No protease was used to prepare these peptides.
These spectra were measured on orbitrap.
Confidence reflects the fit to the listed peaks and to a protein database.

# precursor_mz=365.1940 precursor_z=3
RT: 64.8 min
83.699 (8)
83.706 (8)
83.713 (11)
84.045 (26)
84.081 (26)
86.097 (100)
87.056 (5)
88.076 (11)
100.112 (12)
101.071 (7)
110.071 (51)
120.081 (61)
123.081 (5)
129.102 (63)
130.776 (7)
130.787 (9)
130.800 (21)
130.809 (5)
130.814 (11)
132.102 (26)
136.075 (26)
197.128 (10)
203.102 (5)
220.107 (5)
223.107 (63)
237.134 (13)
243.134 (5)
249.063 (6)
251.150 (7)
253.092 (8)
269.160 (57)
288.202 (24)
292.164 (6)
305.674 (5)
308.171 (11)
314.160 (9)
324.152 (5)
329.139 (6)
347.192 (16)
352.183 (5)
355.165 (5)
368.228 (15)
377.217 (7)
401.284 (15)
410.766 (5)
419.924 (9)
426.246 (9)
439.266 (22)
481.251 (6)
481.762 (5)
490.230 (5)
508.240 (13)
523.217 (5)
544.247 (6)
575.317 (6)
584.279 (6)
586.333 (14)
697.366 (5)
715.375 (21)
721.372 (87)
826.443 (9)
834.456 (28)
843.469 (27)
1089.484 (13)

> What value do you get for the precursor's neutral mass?
1092.560 Da. Working: subtract the proton mass 1.00728 from the m/z, then multiply by 3.

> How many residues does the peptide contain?
9 residues long.

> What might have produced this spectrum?
SYKEFAVHL (confidence 0.99)

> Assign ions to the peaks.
{"imm. L/I": 86.097, "a2": 223.107, "imm. F": 120.081, "y2": 269.160, "imm. H": 110.071, "y7": 843.469, "imm. E-H2O": 84.045, "imm. Y": 136.075, "imm. K-NH3": 84.081, "y1": 132.102, "y4": 439.266, "y6": 715.375, "y3": 368.228, "y5": 586.333, "int. VH": 237.134, "b4": 508.240, "int. AVH": 308.171, "y7-NH3": 826.443, "y2-H2O": 251.150, "int. YK": 292.164, "b6-NH3++": 355.165, "y6-H2O": 697.366, "b4-H2O": 490.230}